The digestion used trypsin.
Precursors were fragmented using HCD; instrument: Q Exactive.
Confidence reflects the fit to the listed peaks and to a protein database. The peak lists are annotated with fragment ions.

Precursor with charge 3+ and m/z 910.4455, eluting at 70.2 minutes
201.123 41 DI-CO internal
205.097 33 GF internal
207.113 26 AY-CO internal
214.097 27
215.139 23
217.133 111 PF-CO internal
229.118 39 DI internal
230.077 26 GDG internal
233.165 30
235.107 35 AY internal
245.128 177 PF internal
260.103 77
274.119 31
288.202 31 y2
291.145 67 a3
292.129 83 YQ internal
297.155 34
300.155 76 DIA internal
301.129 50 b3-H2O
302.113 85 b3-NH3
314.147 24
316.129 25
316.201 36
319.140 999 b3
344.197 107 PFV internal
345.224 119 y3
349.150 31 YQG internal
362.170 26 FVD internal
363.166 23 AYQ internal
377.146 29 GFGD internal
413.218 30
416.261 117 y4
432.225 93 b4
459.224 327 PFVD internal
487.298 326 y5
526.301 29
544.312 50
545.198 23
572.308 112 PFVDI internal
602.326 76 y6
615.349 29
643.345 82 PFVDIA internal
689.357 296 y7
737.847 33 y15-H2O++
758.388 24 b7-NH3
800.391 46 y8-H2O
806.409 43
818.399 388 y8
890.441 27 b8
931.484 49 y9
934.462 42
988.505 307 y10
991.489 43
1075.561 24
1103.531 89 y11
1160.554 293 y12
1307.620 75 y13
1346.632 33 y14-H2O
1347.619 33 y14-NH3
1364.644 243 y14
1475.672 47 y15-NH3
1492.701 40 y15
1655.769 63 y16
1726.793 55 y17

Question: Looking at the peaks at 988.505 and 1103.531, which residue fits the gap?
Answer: Measured gap 115.026 versus residue mass 115.027: a match to aspartate (D).

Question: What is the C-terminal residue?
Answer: It is arginine (R).

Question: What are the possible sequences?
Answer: NGFIPFVDIAYQGFGDGLESDAAGLR
How sure: 99%
Close rivals: -

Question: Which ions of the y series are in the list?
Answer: y2, y3, y4, y5, y6, y7, y8, y9, y10, y11, y12, y13, y14, y15, y16 and y17.